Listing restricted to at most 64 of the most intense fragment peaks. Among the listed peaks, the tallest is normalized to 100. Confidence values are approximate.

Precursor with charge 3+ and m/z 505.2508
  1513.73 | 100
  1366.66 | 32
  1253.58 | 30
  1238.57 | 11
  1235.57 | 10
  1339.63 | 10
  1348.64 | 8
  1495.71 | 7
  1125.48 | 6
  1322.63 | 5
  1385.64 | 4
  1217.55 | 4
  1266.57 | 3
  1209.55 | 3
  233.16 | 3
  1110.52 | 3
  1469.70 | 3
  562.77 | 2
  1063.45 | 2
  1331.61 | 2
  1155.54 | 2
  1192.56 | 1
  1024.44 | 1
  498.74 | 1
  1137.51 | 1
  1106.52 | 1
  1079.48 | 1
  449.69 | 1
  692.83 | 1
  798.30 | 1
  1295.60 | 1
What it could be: not identified
Precursor neutral mass: 1512.731 Da

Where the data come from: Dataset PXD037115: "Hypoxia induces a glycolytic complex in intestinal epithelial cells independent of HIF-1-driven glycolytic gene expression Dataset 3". Sample organism: Homo sapiens. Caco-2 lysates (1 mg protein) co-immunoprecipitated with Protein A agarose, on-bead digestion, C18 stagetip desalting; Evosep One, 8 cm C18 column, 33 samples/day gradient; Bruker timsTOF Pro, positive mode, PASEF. Recorded for this sample: strain: Caco-2; material: cells. Proteolysis was carried out with trypsin. The software merged each recognised isotope cluster into one peak at charge 1.